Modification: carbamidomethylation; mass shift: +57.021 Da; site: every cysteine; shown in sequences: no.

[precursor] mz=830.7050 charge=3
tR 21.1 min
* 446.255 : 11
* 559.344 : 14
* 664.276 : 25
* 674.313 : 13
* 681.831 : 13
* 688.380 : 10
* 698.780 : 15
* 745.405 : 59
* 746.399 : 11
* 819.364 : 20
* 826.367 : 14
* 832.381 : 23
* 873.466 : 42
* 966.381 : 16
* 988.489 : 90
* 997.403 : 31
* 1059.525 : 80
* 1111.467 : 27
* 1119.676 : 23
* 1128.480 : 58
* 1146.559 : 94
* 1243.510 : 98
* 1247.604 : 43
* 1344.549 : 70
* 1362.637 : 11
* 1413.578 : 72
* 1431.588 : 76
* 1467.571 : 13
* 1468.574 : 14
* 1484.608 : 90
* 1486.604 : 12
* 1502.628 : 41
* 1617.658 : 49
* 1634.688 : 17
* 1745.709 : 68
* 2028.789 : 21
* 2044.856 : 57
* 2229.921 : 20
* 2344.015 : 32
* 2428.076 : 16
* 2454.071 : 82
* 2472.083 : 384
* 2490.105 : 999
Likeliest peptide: QTNGDHSSSTIDTSADQGELGELK
Probability correct: 0.90
Formula: C99H160N30O45; Precursor error: -8.9 ppm; Intensity explained: 77%; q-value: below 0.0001; Protein match: RNA polymerase II degradation factor 1 (PDIGIT_LOCUS13445, A0A9W4UQK3); Location: 32-55; Protein's organism: Periconia digitata; Observed mass: 2489.093 Da; Residues the ladder does not order: Q1-I11, G21-L23
Peak annotations:
* 446.255 : 11 <y4>
* 559.344 : 14 <y5>
* 664.276 : 25 <b13-NH3^2+>
* 674.313 : 13 <?>
* 681.831 : 13 <y13^2+>
* 688.380 : 10 <y6>
* 698.780 : 15 <?>
* 745.405 : 59 <y7>
* 746.399 : 11 <?>
* 819.364 : 20 <?>
* 826.367 : 14 <?>
* 832.381 : 23 <?>
* 873.466 : 42 <y8>
* 966.381 : 16 <b19^2+>
* 988.489 : 90 <y9>
* 997.403 : 31 <b10-H2O>
* 1059.525 : 80 <y10>
* 1111.467 : 27 <b11-NH3>
* 1119.676 : 23 <?>
* 1128.480 : 58 <b11>
* 1146.559 : 94 <y11>
* 1243.510 : 98 <b12>
* 1247.604 : 43 <y12>
* 1344.549 : 70 <b13>
* 1362.637 : 11 <y13>
* 1413.578 : 72 <b14-H2O>
* 1431.588 : 76 <b14>
* 1467.571 : 13 <?>
* 1468.574 : 14 <?>
* 1484.608 : 90 <b15-H2O>
* 1486.604 : 12 <?>
* 1502.628 : 41 <b15>
* 1617.658 : 49 <b16>
* 1634.688 : 17 <?>
* 1745.709 : 68 <b17>
* 2028.789 : 21 <?>
* 2044.856 : 57 <b20>
* 2229.921 : 20 <?>
* 2344.015 : 32 <b23>
* 2428.076 : 16 <?>
* 2454.071 : 82 <?>
* 2472.083 : 384 <?>
* 2490.105 : 999 <precursor>

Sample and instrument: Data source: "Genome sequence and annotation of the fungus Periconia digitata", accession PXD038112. Source species: Periconia digitata. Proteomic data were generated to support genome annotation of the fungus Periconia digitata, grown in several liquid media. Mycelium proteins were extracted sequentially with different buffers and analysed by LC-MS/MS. Experimental condition: strain: Y3 (CNCM I-4278); material: mycelium. For digestion, trypsin was used. Measured on timsTOF Pro.